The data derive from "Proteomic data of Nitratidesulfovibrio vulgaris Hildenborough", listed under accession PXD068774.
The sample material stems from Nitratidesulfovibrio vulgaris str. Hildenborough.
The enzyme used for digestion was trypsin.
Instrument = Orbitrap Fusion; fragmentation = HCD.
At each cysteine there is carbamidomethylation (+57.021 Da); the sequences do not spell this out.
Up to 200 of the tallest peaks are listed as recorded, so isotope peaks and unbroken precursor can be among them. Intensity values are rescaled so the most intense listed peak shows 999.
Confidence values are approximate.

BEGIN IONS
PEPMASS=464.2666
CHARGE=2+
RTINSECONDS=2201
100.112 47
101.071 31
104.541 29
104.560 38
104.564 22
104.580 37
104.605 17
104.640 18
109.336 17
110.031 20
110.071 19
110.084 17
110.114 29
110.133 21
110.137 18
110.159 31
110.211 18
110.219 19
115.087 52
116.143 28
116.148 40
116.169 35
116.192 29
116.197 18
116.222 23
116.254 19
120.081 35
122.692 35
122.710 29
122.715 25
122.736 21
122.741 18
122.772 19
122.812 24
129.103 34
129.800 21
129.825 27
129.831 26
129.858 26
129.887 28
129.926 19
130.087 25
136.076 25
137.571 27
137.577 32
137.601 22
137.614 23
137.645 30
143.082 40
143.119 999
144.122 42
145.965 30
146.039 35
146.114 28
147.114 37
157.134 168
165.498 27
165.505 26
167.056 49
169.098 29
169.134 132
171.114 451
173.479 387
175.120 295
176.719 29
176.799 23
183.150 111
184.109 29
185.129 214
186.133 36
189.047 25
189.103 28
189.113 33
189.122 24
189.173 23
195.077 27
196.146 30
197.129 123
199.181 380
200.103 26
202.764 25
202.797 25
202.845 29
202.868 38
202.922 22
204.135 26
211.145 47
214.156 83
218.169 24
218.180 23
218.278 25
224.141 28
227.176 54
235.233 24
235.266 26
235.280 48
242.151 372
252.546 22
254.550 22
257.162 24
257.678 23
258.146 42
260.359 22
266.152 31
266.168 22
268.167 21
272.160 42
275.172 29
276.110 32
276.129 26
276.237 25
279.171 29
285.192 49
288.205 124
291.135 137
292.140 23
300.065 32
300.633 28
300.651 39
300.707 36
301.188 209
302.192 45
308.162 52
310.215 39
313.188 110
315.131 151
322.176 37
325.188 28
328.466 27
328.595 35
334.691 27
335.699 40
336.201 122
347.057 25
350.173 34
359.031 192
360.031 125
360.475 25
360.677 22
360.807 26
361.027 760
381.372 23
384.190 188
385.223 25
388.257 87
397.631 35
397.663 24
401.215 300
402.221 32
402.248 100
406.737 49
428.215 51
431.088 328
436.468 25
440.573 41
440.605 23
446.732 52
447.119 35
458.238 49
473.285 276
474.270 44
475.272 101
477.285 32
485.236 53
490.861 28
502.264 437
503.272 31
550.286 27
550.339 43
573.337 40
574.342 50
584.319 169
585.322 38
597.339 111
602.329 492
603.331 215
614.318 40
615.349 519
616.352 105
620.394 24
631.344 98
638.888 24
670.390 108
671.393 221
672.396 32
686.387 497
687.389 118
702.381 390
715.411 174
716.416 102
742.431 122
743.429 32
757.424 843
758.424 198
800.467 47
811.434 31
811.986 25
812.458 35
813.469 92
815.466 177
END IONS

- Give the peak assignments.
  y1 +R = 175.120 | y3 +PE = 401.215 | y4 +T = 502.264 | y5 +L = 615.349 | y6 +A = 686.387 | y7 +A = 757.424 | b2 +GI = 171.114 | b3 +A = 242.151 | b4 +A = 313.188 | y3-NH3 = 384.190 | y4-NH3 = 485.236 | y5-H2O = 597.339 | y6-H2O^2+ = 334.691 | b3-H2O = 224.141 | a2 = 143.119 | a3 = 214.156 | a4 = 285.192 | a2 13C = 144.122 | y3 13C = 402.221 | y4 13C = 503.272 | y5 13C = 616.352 | y6 13C = 687.389 | y7 13C = 758.424

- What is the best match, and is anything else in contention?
  GIAALTPER
Chance of being right: 99%
Another precursor seems to contribute: LLAQDLQK, 2+, precursor 464.78. Ions: y1 = 147.114 | b2 = 227.176 | y2 = 275.172 | y3 = 388.257 | y5 = 631.344 | y6 = 702.381 | y7 = 815.466